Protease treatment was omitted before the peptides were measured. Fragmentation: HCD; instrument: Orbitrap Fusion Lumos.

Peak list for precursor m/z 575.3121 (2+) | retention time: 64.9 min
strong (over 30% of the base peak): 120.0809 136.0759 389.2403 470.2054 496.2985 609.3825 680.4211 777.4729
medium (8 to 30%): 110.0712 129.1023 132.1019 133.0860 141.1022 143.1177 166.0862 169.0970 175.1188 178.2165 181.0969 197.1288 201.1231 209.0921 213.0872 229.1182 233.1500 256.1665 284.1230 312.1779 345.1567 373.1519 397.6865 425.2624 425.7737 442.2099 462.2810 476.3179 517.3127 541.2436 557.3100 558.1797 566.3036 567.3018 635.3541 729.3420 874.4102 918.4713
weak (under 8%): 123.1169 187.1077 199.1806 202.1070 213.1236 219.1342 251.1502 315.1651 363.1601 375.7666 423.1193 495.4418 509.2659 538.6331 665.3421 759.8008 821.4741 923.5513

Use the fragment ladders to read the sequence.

Charge 2+ and m/z 575.3121 put the neutral mass of the precursor at 1148.610 Da.

y ladder as read from the C-terminus, with water plus a proton (19.018) as the base:
y1 175.1188: +156.1010 = R
y2 312.1779: +137.0591 = H
y3 425.2624: +113.0845 = L/I
y4 496.2985: +71.0361 = A
y5 609.3825: +113.0840 = L/I
y6 680.4211: +71.0386 = A
y7 777.4729: +97.0518 = P
From the last y ion up to MH+: 372.14 = perhaps W + W

With a proton (1.007) as the starting point, the b ladder from the N-terminus reads:
b? 373.1519: +372.1446 = perhaps W + W
b? 470.2054: +97.0535 = P
b? 541.2436: +71.0382 = A

Reading, N- to C-terminus: <gap 372.1446>PALALHR (unresolved stretches are given as masses). L stands for leucine or isoleucine, which have the same mass.

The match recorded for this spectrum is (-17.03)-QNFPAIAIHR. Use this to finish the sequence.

- (-17.03)-QNF: calculated 372.143, observed 372.1446
Total: 1148.609 Da calculated, 1148.610 Da from the precursor.

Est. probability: 99%
Peak identities:
ion	m/z
imm H	110.0712
imm F	120.0809
int(PA-CO)	141.1022
int(PA)	169.0970
y1	175.1188
int(IH)	251.1502
int(AIA)	256.1665
y2	312.1779
a3	345.1567
b3	373.1519
y7^2	389.2403
y3	425.2624
a4	442.2099
b4	470.2054
y4	496.2985
b5	541.2436
precursor-H2O^2	566.3036
y5	609.3825
y6	680.4211
y7	777.4729